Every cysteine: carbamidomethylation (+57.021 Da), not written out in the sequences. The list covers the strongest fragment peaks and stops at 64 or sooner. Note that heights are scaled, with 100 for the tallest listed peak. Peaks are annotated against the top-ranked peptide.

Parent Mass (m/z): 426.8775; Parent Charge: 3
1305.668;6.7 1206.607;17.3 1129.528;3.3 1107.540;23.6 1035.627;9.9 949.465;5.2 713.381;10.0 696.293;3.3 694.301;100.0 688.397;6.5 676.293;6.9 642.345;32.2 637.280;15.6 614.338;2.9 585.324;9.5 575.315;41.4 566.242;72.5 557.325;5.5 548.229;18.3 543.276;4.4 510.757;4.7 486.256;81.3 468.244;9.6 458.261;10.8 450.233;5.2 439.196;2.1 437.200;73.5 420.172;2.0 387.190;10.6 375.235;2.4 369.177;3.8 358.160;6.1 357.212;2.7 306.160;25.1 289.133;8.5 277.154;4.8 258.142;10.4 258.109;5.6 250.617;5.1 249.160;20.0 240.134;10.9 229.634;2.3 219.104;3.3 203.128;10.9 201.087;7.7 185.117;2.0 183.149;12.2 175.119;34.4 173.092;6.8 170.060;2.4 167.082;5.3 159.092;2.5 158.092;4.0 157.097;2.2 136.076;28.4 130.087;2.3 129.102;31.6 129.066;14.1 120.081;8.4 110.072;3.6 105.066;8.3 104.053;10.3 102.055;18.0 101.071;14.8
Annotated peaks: y1 at 175.119 | y2 at 306.160 | y3 at 437.200 | y3 2+ at 219.104 | y4 at 566.242 | y5 at 637.280 | y6 at 694.301 | b2 at 258.142 | b3 at 387.190 | b4 at 486.256 | b5 at 585.324 | b6 at 642.345 | b7 at 713.381 | y1-NH3 at 158.092 | y2-NH3 at 289.133 | y3-NH3 at 420.172 | y4-H2O at 548.229 | y6-H2O at 676.293 | b2-H2O at 240.134 | b3-H2O at 369.177 | b4-H2O at 468.244 | a4 at 458.261 | internal-GA-CO at 101.071 | internal-GA at 129.066 | internal-VG-CO at 129.102 | internal-VG at 157.097 | internal-AE-CO at 173.092 | internal-AE at 201.087 | internal-GAE at 258.109 | internal-EEV at 358.160 | imm E at 102.055 | imm M at 104.053
Sequence: KEEVVGAEMMR
Confidence: 0.99
Formula: C52H91N15O18S2; Theoretical neutral mass: 1277.6108 Da; Explained intensity: 72%; Bonds covered: 9 of 10; Source protein: Protein translocase subunit SecA (secA, Q8X996); Protein positions: 750-760; Protein's organism: Escherichia coli; Neutral mass: 1277.611 Da; Order not fixed by the main ion series: K1-E2

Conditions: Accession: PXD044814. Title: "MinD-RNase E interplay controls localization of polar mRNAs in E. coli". Species sampled: Escherichia coli. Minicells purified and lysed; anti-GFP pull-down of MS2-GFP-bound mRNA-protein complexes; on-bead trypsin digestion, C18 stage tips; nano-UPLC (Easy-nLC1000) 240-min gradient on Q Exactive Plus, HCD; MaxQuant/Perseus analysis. Experimental condition: strain: chi1488 (minicell-producing); material: minicells (cell poles); extract: anti-GFP pull-down of MS2-GFP-bound RNA, on-bead tryptic digest. The digestion used trypsin. The mass spectrometer was Q Exactive Plus. Fragment peaks have been charge-reduced to 1+ wherever their charge could be determined.